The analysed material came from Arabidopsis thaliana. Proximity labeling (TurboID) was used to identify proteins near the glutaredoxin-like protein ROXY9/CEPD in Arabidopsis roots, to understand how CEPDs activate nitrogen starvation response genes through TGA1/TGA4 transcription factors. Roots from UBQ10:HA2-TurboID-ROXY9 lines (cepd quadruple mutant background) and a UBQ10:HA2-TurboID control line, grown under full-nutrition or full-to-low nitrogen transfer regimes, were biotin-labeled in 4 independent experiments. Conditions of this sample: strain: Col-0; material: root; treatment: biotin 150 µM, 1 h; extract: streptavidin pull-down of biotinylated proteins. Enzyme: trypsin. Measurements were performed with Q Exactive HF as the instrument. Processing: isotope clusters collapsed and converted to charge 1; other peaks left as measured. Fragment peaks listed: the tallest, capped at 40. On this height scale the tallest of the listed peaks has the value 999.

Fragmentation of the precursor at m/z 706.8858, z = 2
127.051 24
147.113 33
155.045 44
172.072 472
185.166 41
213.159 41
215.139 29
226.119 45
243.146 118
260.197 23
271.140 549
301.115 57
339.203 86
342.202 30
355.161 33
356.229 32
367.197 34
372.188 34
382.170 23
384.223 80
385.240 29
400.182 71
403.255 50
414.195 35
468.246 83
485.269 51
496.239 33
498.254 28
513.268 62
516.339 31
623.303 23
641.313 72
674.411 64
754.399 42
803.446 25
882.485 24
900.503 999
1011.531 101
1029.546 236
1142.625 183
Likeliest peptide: GNVLEPEGTIE(me)IK
Conf.: high
Molecular formula: C62H105N15O22
Calculated monoisotopic mass: 1411.7559 Da
Cleavages seen: 10 of 12
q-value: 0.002
Observed mass: 1411.757 Da
Ion assignments: y1 (147.11), b2-NH3 (155.05), b2 (172.07), int(VL-CO) (185.17), int(VL) (213.16), int(TI) (215.14), a3 (243.15), y2 (260.20), b3 (271.14), int(VLE) (342.20), a4 (356.23), b4-NH3 (367.20), b4 (384.22), y3-H2O (385.24), y3 (403.26), a5 (485.27), b5-NH3 (496.24), int(PEGTI) (498.25), b5 (513.27), y4 (516.34), int(PEGTIE(me)) (641.31), y6 (674.41), y7 (803.45), y8-H2O (882.49), y8 (900.50), y9-H2O (1011.53), y9 (1029.55), y10 (1142.63)